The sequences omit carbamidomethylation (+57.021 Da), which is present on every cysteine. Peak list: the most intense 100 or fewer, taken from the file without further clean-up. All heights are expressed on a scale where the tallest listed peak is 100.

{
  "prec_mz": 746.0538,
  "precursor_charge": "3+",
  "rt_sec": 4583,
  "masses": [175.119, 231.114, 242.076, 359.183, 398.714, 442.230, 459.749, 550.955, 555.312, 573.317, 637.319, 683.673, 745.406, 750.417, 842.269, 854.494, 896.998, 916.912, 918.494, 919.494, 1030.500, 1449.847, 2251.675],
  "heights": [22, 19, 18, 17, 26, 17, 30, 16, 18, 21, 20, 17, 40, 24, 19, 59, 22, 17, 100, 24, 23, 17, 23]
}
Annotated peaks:
- 637.319: y(5)+
- 750.417: y(6)+ +L
- 918.494: y(8)+ +PA
- 459.749: y(8)++
- 442.230: b(5)+
- 555.312: b(6)+ +L
- 854.494: y(8)-CH4SO+
- 919.494: y(8)+ isotope
Possible peptides:
1) SPSGLLSATQFTQPALTLM(ox)EK (strong, 90%)
Formula: C98H162N24O33S
Theoretical neutral mass: 2235.1457 Da
Precursor error: -2.7 ppm
Matched intensity: 48%
Protein match: Fatty acid synthase subunit beta (ASPBRDRAFT_194025, A0A1L9UV02)
Location: 1794-1814
Protein's organism: Aspergillus brasiliensis
Neutral mass: 2235.140 Da

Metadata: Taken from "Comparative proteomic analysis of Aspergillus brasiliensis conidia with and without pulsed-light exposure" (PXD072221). Species sampled: Aspergillus brasiliensis CBS 101740. Sample details: strain: CBS 101740; material: conidia; treatment: untreated control; dose: 0 J/cm2. Proteolysis: trypsin. The experiment used Q Exactive HF as its mass spectrometer.